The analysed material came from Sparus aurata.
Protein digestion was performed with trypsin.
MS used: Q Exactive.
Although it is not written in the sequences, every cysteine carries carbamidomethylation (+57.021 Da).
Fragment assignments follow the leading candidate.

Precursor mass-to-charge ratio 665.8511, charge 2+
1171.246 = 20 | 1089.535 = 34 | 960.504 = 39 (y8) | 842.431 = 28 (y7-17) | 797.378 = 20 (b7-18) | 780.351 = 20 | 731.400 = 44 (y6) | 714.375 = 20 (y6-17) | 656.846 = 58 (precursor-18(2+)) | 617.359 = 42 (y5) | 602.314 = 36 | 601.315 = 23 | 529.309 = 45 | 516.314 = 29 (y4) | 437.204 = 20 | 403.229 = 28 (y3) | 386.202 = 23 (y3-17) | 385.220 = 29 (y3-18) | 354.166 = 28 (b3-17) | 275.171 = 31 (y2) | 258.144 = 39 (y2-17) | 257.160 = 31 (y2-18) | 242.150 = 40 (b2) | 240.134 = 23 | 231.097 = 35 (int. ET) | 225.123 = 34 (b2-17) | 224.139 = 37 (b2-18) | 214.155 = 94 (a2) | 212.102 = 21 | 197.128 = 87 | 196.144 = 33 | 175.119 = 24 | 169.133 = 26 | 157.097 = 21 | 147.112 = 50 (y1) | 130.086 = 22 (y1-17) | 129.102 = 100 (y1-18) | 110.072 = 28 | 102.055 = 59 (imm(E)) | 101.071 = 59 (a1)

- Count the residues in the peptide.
  The peptide has 11 residues.

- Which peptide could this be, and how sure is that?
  {"QLETQNTLQQK": "99%"}

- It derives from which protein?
  Translocated promoter region, nuclear basket protein (TPR, A0A671VJL2), residues 836 to 846.

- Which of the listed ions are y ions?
  y1, y2, y3, y4, y5, y6 and y8.